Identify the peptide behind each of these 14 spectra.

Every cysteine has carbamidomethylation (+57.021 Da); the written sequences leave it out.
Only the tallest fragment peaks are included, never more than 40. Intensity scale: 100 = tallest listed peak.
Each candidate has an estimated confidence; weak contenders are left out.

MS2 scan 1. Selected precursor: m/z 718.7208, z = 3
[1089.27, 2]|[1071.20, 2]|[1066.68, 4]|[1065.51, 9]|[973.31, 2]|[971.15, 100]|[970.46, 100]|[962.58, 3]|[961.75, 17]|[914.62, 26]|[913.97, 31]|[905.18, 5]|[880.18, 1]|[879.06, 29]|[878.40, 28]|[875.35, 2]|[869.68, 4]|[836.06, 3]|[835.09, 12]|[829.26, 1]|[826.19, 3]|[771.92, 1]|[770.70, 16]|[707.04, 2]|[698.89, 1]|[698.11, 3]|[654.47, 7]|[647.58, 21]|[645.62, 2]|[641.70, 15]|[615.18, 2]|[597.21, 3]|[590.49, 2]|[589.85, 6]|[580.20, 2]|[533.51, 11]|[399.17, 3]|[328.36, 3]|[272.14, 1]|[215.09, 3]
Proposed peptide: TILASETMEIPSGVTVHVAAK, 0.90
Peak identities: y11 (1065.51), y11 2+ (533.51), y12 2+ (589.85), y13 2+ (654.47), y15 2+ (770.70), y16 2+ (835.09), y17 2+ (878.40), y18 2+ (913.97), y19 2+ (970.46), y19 3+ (647.58), b2 (215.09), b3 (328.36), b4 (399.17), y19-H2O 2+ (961.75), b6-H2O (597.21), y19-H2O 3+ or y19-NH3 3+ (641.70), y11 13C (1066.68)

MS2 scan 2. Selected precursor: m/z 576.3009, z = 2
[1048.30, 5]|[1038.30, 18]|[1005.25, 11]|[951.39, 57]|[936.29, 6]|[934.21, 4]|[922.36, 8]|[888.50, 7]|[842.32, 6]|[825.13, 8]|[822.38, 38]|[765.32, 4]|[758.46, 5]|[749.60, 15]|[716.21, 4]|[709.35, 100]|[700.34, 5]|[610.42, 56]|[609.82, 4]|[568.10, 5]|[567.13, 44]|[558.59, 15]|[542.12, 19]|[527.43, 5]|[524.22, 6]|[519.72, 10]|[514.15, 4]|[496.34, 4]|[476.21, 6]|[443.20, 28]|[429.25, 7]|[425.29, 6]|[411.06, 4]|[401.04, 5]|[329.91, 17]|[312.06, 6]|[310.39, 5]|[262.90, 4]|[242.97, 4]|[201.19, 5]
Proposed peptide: LSELVNDAYK, 0.99
Peak identities: y4 (496.34), y5 (610.42), y6 (709.35), y7 (822.38), y8 (951.39), y8 2+ (476.21), y9 (1038.30), y9 2+ (519.72), b2 (201.19), b3 (329.91), b4 (443.20), b5 (542.12), b8 (842.32), b9 (1005.25), b3-H2O (312.06), b4-H2O (425.29), b5-H2O (524.22), a5 (514.15), precursor-H2O 2+ (567.13)

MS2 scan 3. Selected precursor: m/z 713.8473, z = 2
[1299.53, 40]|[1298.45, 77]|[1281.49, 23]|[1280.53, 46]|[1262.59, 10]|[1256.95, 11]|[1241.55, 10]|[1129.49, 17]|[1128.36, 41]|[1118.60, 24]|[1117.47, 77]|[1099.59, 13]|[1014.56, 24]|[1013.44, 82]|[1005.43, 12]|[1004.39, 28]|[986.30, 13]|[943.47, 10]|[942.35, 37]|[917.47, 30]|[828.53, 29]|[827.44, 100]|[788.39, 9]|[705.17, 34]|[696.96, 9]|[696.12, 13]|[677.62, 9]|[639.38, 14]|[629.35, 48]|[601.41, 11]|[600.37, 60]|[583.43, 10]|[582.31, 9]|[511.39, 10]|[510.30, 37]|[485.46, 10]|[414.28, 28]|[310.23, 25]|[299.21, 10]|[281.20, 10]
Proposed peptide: KGIDADGMESLYK, 0.99
Peak identities: y2 (310.23), y4 (510.30), y5 (639.38), y7 (827.44), y8 (942.35), y9 (1013.44), y10 (1128.36), y11 (1241.55), y12 (1298.45), b3 (299.21), b4 (414.28), b5 (485.46), b6 (600.37), b8 (788.39), b9 (917.47), b10 (1004.39), b11 (1117.47), b12 (1280.53), b3-H2O (281.20), b6-H2O (582.31), b10-H2O (986.30), b11-H2O (1099.59), b12-H2O (1262.59), precursor-H2O 2+ (705.17), y4 13C (511.39), b6 13C (601.41), y7 13C (828.53), y8 13C (943.47), b10 13C (1005.43), y9 13C (1014.56), b11 13C (1118.60), y10 13C (1129.49), b12 13C (1281.49), y12 13C (1299.53)

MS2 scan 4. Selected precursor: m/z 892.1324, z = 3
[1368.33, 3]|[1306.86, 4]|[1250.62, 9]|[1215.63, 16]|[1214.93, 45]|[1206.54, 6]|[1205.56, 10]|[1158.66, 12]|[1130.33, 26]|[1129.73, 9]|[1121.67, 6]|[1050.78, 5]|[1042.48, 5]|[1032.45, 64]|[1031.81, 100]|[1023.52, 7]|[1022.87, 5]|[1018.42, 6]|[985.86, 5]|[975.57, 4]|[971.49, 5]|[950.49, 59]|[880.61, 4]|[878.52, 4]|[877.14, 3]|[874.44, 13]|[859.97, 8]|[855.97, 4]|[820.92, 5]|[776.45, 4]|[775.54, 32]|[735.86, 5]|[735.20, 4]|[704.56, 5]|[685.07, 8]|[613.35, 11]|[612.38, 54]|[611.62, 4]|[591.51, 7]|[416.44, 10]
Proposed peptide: HLLAGVLPAVDGYYGNCVYPVGIAR, 0.99
Peak identities: y4 (416.44), y6 (612.38), y7 (775.54), y8 (874.44), y11 (1205.56), y12 2+ (685.07), y19 2+ (1042.48), b6 (591.51), b7 (704.56), b10 (971.49), b13 (1306.86), b16 2+ (820.92), b18 2+ (950.49), b19 2+ (1031.81), b21 2+ (1130.33), b22 2+ (1158.66), b23 2+ (1214.93), b24 2+ (1250.62), y6 13C (613.35), y7 13C (776.45), y11 13C (1206.54)

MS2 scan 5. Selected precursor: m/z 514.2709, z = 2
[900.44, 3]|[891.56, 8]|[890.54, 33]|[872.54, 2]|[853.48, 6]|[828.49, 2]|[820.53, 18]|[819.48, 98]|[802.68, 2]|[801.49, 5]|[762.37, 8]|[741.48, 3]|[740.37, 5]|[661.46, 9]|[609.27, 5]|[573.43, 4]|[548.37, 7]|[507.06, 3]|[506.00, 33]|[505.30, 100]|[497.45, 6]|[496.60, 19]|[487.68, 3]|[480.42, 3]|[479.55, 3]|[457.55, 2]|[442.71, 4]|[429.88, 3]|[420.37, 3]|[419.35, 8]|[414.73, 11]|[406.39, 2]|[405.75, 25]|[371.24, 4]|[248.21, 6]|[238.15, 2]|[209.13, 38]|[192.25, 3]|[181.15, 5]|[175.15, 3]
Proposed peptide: HAGTLEMIR, 0.99
Peak identities: y1 (175.15), y3 (419.35), y4 (548.37), y5 (661.46), y6 (762.37), y7 (819.48), y8 (890.54), b2 (209.13), b6 (609.27), b7 (740.37), b8 (853.48), y7-H2O (801.49), y8-H2O (872.54), b3-H2O (248.21), a2 (181.15), a3 (238.15), precursor-H2O 2+ (505.30), y3 13C (420.37), y7-H2O 13C (802.68), y7 13C (820.53), y8 13C (891.56)

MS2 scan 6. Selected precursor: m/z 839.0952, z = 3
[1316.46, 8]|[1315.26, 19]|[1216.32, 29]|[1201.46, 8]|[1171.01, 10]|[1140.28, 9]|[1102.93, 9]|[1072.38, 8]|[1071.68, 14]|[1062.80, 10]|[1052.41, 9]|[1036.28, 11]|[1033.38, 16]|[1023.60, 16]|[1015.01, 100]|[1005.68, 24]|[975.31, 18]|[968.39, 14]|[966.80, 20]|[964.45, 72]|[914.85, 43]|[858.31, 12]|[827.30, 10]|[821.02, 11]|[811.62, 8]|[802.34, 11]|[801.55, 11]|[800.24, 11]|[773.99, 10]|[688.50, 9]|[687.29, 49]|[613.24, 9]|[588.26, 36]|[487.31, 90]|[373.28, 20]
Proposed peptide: M(ox)TAEIGEQVQIVGDDLLVTNPTR, 0.90
Peak identities: y3 (373.28), y4 (487.31), y5 (588.26), y6 (687.29), y7 (800.24), b9 (975.31), b11 (1216.32), b17 2+ (914.85), b18 2+ (964.45), b19 2+ (1015.01), b20 2+ (1072.38), b22 2+ (1171.01), y18-H2O 2+ (968.39), b16 2+ or b8-H2O (858.31)

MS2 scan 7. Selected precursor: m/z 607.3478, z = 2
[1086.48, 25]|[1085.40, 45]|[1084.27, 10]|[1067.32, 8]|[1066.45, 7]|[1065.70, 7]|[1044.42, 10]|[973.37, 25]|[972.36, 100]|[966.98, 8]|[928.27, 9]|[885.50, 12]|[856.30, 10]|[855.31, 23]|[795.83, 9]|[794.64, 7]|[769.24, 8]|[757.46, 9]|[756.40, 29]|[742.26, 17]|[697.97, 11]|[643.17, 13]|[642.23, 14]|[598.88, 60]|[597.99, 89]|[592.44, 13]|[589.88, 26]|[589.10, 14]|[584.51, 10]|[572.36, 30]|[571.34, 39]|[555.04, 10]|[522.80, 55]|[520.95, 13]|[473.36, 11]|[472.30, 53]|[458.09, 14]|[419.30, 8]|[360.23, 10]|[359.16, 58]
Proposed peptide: KLSENAVLPSR, 0.99
Peak identities: y3 (359.16), y4 (472.30), y5 (571.34), y6 (642.23), y7 (756.40), y8 (885.50), y9 (972.36), y10 (1085.40), b4 (458.09), b7 (742.26), b8 (855.31), y10-H2O (1067.32), b5-NH3 (555.04), precursor-H2O 2+ (597.99), y3 13C (360.23), y4 13C (473.36), y7 13C (757.46), b8 13C (856.30), y9 13C (973.37), y10 13C (1086.48)

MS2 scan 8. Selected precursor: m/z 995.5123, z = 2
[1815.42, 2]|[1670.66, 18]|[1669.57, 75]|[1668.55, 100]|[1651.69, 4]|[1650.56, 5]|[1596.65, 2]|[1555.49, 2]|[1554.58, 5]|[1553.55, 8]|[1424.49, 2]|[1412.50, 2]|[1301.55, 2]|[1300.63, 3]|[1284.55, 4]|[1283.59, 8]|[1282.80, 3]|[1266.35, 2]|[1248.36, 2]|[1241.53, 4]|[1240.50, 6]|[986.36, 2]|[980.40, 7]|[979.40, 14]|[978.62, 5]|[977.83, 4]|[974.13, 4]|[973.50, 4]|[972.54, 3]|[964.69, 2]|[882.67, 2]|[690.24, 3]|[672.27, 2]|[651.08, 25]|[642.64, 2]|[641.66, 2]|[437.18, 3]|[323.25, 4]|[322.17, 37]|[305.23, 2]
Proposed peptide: GAVFWEPGRPLTLEDFR, 0.90
Peak identities: y2 (322.17), y3 (437.18), y11 (1300.63), y11 2+ (651.08), b6 (690.24), b14 (1553.55), y2-NH3 (305.23), y8-H2O (972.54), y8-NH3 (973.50), b6-H2O (672.27), y11-NH3 or a12 (1283.59), precursor-H2O 2+ (986.36), y11 13C (1301.55), b14 13C (1554.58)

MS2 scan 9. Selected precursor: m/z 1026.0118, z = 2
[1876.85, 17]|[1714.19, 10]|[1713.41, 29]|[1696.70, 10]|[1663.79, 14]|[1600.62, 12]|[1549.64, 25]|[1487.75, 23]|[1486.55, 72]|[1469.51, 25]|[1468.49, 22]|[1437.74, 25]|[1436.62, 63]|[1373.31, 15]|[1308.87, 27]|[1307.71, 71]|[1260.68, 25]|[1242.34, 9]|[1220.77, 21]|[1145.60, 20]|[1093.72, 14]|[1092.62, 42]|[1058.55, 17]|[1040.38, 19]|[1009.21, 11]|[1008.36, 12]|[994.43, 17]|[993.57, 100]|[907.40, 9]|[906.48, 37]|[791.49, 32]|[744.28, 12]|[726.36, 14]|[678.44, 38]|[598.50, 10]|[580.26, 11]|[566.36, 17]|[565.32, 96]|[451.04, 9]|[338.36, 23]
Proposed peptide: GSGWNIESQVSDLINIYR, 0.99
Peak identities: y2 (338.36), y3 (451.04), y4 (565.32), y5 (678.44), y6 (791.49), y7 (906.48), y8 (993.57), y9 (1092.62), y10 (1220.77), y11 (1307.71), y12 (1436.62), y13 (1549.64), y14 (1663.79), b7 (744.28), b10 (1058.55), b11 (1145.60), b12 (1260.68), b14 (1486.55), b15 (1600.62), b17 (1876.85), b6-NH3 (598.50), b7-H2O (726.36), b10-H2O (1040.38), b16-NH3 (1696.70), y4 13C (566.36), y7 13C (907.40), y8 13C (994.43), y9 13C (1093.72), y11 13C (1308.87), y12 13C (1437.74)

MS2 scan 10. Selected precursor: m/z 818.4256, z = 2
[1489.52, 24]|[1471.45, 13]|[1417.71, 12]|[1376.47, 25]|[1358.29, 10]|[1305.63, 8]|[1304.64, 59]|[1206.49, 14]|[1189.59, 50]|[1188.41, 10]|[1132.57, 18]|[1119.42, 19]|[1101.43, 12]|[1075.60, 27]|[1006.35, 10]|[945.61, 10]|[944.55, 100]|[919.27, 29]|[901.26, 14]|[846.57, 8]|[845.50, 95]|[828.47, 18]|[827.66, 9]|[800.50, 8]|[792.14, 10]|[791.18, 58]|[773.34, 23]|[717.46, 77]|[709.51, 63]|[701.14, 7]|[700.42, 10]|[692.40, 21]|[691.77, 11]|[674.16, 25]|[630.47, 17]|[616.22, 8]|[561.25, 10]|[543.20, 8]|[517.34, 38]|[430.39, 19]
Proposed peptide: SMIDGGMVQSLSGLLK, 0.99
Peak identities: y4 (430.39), y5 (517.34), y6 (630.47), y7 (717.46), y8 (845.50), y9 (944.55), y10 (1075.60), y11 (1132.57), y12 (1189.59), y13 (1304.64), y14 (1417.71), y14 2+ (709.51), b6 (561.25), b7 (692.40), b8 (791.18), b9 (919.27), b10 (1006.35), b11 (1119.42), b12 (1206.49), b14 (1376.47), y8-NH3 (828.47), b6-H2O (543.20), b7-H2O (674.16), b8-H2O (773.34), b9-H2O (901.26), b11-H2O (1101.43), b12-H2O (1188.41), y7-NH3 or y14-H2O 2+ (700.42), b8 13C (792.14), y8 13C (846.57), y9 13C (945.61), y13 13C (1305.63)

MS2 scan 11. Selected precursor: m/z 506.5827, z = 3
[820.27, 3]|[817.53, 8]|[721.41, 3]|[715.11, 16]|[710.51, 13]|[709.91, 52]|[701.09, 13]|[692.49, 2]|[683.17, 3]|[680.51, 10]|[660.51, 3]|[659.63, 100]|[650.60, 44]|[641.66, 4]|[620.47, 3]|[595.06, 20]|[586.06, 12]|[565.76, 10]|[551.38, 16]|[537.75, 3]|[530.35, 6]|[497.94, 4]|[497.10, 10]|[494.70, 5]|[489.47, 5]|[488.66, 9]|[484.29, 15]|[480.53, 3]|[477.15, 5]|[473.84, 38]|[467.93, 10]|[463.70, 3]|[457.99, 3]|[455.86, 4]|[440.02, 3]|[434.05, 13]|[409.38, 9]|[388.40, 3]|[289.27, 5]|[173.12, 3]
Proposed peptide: VTEENKHEYVNR, 0.99
Peak identities: y2 (289.27), y3 (388.40), y4 (551.38), y5 (680.51), y6 (817.53), y6 2+ (409.38), y8 2+ (530.35), y9 2+ (595.06), y10 2+ (659.63), y11 2+ (709.91), b8 2+ (484.29), b9 2+ (565.76), y9-H2O 2+ (586.06), y10-H2O 2+ (650.60), y11-H2O 2+ (701.09), a2 (173.12)

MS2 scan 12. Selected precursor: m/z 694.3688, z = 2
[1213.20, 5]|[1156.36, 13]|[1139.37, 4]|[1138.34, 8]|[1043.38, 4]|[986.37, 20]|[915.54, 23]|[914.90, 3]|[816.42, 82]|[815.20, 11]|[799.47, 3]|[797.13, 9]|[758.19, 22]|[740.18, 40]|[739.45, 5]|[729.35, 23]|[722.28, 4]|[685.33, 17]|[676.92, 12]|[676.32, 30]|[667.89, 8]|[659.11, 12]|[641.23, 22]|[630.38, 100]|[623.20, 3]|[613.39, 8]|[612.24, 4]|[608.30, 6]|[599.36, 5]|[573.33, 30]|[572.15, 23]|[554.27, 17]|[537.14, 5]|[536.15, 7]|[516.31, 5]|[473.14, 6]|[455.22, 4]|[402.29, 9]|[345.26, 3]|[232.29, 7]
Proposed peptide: ATTQAVSVGGNGLGR, 0.99
Peak identities: y2 (232.29), y3 (345.26), y5 (516.31), y6 (573.33), y7 (630.38), y8 (729.35), y9 (816.42), y10 (915.54), y13 2+ (608.30), b5 (473.14), b6 (572.15), b8 (758.19), b9 (815.20), b12 (1043.38), b13 (1156.36), y7-H2O (612.24), y7-NH3 (613.39), y9-NH3 (799.47), y13-H2O 2+ (599.36), b5-H2O (455.22), b6-H2O (554.27), b7-H2O (641.23), b8-H2O (740.18), b13-H2O (1138.34), y4 or b4 (402.29), b7 or y14 2+ (659.11), b11 or y11 (986.37), precursor-H2O 2+ (685.33)

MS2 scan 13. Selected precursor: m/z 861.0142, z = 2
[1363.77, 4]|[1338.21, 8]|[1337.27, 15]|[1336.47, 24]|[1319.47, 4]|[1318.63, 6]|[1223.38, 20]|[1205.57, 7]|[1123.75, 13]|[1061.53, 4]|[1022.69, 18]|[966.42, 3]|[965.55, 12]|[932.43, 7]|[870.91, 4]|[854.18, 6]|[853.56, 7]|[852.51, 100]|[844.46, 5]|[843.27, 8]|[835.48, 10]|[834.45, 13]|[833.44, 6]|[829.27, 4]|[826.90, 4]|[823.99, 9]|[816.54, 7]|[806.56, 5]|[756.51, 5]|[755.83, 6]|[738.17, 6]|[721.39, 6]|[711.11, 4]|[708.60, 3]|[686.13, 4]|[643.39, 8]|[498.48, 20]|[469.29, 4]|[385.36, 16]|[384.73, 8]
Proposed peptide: LLLEETGLPSGLLPLR, 0.99
Peak identities: y3 (385.36), y4 (498.48), y9 (965.55), y10 (1022.69), y11 (1123.75), b4 (469.29), b7 (756.51), y8-H2O (834.45), y13-H2O (1363.77)

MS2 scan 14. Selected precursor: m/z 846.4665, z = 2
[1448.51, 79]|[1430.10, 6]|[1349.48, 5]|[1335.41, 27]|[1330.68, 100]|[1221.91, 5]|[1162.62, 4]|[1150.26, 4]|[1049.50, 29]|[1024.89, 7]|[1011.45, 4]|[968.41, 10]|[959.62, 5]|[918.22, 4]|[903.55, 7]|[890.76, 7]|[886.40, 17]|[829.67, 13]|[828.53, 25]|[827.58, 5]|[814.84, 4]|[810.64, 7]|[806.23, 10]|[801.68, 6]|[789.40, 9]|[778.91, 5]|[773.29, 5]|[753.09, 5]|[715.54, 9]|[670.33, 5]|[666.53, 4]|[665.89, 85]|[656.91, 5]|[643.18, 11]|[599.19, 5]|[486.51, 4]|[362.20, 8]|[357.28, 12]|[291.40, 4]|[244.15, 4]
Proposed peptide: DFVPAIYDTTVIIPK, 0.99
Peak identities: y2 (244.15), y3 (357.28), y6 (670.33), y8 (886.40), y9 (1049.50), y10 (1162.62), y12 (1330.68), y12 2+ (665.89), y13 2+ (715.54), y14 2+ (789.40), b3 (362.20), b6 (643.18), b7 (806.23), b12 (1335.41), b13 (1448.51), y12-H2O 2+ (656.91)

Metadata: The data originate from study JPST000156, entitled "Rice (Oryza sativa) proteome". Species: Oryza sativa. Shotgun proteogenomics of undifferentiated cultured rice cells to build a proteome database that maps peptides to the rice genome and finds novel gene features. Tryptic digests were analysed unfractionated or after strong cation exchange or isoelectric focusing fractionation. The peptides come from proteins digested with trypsin. Measurements were performed with LTQ Orbitrap as the instrument. Fragment tolerance: 0.5 m/z.